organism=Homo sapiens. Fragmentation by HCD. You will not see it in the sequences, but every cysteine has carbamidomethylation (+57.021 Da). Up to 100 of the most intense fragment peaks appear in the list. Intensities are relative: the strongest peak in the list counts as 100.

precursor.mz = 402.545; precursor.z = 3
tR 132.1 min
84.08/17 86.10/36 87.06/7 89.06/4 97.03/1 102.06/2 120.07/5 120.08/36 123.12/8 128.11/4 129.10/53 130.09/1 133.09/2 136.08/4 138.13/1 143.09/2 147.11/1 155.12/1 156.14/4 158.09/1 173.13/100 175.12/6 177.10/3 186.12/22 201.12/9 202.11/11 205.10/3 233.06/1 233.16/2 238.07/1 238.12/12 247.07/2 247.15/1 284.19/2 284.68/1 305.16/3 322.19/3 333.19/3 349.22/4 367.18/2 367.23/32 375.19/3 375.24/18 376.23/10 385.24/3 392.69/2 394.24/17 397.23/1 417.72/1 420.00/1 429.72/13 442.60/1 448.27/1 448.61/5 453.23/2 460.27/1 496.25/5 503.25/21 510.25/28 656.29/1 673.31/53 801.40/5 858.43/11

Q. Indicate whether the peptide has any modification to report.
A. No, nothing to report.

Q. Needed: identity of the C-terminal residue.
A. The residue is arginine (R).

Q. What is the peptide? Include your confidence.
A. SLFGKYGMFR 99%

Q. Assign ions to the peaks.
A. a2 173.13, y5 673.31, Imm-L/I 86.10, Imm-F 120.08, y4 510.25, internal-GK 186.12, y8++ 503.25, Imm-K-NH3 84.08, y7++ 429.72, y7 858.43, b2 201.12, y1 175.12, y6 801.40, internal-FGKY 496.25, Imm-Y 136.08, internal-FG 205.10, y2 322.19, internal-FG-CO 177.10, internal-FGK 333.19, y2-NH3 305.16, y3 453.23, y6-NH3++ 392.69, y5-NH3 656.29, y1-NH3 158.09

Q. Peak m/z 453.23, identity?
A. The annotation at m/z 453.23 is y3, which stands for the last 3 residues (MFR), charge 1+.